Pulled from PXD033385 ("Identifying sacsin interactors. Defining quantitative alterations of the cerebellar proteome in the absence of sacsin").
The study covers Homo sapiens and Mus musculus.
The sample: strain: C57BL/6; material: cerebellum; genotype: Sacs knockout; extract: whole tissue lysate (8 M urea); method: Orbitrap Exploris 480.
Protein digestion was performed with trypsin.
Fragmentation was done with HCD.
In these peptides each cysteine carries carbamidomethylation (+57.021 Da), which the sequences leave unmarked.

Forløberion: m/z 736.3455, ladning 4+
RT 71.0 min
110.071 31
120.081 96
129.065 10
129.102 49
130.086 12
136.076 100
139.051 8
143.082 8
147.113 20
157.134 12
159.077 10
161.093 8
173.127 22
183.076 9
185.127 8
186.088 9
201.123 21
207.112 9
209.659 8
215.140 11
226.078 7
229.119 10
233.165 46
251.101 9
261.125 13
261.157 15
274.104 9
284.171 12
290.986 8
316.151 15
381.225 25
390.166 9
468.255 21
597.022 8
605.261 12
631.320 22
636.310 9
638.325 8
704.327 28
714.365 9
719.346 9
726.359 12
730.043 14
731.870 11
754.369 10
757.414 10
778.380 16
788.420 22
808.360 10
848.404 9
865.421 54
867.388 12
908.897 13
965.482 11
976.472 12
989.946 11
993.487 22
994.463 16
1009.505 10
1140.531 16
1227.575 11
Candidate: FLPYESQVYSLDSADSFQSFYSPHK (0.99)
Elemental formula: C137H188N30O43; Calculated mass: 2941.3447 Da; Mass error: +2.8 ppm; Bonds covered: 13 of 24; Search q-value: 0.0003; Organism: Homo sapiens; Neutral mass: 2941.353 Da
Fragment assignments:
- y1, 147.113
- y2, 284.171
- y3, 381.225
- y4, 468.255
- y5, 631.320
- y6, 778.380
- y8, 993.487
- y9, 1140.531
- y10, 1227.575
- y14^2, 808.360
- y17^2, 989.946
- b2, 261.157
- b7, 865.421
- y1-18, 129.102
- y1-17, 130.086
- y7-17, 848.404
- b6-18, 719.346
- a2, 233.165
- int(SA), 159.077
- int(SL-28), 173.127
- int(SL), 201.123
- int(LD), 229.119
- int(YS), 251.101
- int(PY), 261.125
- int(DSA), 274.104
- int(SLD), 316.151
- int(PYE), 390.166
- int(PYESQV), 704.327
- immonium H, 110.071
- immonium F, 120.081
- immonium Y, 136.076